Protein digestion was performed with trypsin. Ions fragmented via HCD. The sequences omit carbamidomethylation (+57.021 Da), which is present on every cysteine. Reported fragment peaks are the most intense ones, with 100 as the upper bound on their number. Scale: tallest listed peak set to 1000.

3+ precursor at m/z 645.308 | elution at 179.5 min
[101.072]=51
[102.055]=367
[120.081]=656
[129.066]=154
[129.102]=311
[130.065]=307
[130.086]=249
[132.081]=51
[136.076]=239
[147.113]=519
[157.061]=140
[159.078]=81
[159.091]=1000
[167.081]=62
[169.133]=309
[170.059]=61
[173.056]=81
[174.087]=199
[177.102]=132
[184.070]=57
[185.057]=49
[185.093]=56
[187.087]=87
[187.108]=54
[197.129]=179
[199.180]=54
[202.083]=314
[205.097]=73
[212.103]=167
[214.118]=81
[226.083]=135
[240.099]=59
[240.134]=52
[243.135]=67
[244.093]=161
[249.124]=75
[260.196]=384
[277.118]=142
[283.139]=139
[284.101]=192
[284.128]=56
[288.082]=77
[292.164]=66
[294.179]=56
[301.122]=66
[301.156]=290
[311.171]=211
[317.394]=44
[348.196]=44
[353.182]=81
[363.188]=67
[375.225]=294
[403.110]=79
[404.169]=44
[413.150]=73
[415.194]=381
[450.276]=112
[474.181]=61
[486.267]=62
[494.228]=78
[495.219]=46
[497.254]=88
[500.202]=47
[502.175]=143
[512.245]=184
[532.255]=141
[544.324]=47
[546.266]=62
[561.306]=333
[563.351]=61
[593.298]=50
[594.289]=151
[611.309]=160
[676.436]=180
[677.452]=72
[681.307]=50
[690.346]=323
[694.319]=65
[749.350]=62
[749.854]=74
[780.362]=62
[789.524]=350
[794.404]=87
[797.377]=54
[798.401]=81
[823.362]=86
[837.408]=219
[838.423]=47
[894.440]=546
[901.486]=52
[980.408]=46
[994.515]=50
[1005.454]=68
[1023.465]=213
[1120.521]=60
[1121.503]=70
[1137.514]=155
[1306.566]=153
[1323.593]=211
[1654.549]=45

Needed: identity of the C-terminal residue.
Lysine, symbol K.

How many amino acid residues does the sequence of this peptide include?
Number of residues: 16.

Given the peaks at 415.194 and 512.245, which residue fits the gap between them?
Gap 97.051: proline (P), residue mass 97.053.

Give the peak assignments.
147.113 is y1, 260.196 is y2, 375.225 is y3, 561.306 is y4, 690.346 is y5, 837.408 is y6, 894.440 is y7, 1023.465 is y8, 1137.514 is y9, 1323.593 is y10, 202.083 is b2, 301.156 is b3, 415.194 is b4, 512.245 is b5, 611.309 is b6, 129.102 is y1-18, 130.086 is y1-17, 1005.454 is y8-18, 1306.566 is y10-17, 184.070 is b2-18, 185.057 is b2-17, 283.139 is b3-18, 284.128 is b3-17, 494.228 is b5-18, 495.219 is b5-17, 593.298 is b6-18, 594.289 is b6-17, 780.362 is b7-17, 174.087 is a2, 169.133 is internal-PV-28, 177.102 is internal-GF-28, 187.108 is internal-SV, 197.129 is internal-PV, 205.097 is internal-GF, 212.103 is internal-NP, 214.118 is internal-VN, 226.083 is internal-NE-18, 244.093 is internal-NE, 249.124 is internal-FE-28, 277.118 is internal-FE, 311.171 is internal-VNP, 497.254 is internal-NPVW, 102.055 is immonium E, 120.081 is immonium F, 159.091 is immonium W

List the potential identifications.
{"NSVNPVWNEGFEWDLK": "secure"}